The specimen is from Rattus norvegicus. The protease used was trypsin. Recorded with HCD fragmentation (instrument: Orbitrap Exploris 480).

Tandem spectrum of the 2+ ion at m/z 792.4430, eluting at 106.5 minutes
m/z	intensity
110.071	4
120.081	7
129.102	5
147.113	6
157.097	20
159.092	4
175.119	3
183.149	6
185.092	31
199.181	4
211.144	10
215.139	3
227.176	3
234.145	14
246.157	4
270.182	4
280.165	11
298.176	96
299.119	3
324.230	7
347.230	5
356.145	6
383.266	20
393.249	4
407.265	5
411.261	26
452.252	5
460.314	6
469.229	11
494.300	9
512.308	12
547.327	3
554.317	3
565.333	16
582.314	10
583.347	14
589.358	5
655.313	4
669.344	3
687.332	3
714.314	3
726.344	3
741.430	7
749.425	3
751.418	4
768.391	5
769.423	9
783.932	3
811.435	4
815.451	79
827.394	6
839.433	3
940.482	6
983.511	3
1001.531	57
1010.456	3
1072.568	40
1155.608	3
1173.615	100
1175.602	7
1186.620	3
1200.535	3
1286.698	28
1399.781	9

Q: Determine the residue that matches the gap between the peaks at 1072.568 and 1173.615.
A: The spacing comes out at 101.047. That corresponds to threonine (T), residue mass 101.048.

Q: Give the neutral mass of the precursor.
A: Using (m/z − 1.00728) × 2, the mass is 1582.871 Da.

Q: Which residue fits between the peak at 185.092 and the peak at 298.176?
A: A difference of 113.084 is observed; it matches leucine or isoleucine (L/I), residue mass 113.084.

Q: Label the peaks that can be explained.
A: 1173.615 is y10, 298.176 is b3, 815.451 is y7, 1001.531 is y8, 1072.568 is y9, 185.092 is b2, 1286.698 is y11, 411.261 is b4, 383.266 is a4, 157.097 is a2, 565.333 is b6-H2O, 234.145 is y2, 583.347 is b6, 512.308 is b5, 280.165 is b3-H2O, 469.229 is internal PEEL, 582.314 is internal PEELI, 211.144 is internal PL, 494.300 is b5-H2O, 1399.781 is y12, 769.423 is b7, 324.230 is internal PLI, 741.430 is a7, 356.145 is internal PEE, 147.113 is y1, 460.314 is y4, 183.149 is internal PL-CO, 129.102 is y1-H2O, 589.358 is y5, 347.230 is y3, 393.249 is b4-H2O, 270.182 is a3, 199.181 is internal LI-CO, 751.418 is b7-H2O, 159.092 is immonium W, 227.176 is internal LI, 1155.608 is y10-H2O, 783.932 is precursor-NH3++, 669.344 is internal PEELIS, 215.139 is internal IT, 983.511 is y8-H2O

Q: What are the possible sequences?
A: SPLITAWPEELISK
Certainty: very strong, 99%

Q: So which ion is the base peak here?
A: Peak m/z 1173.615 -> y10: the last 10 residues (TAWPEELISK), charge 1+.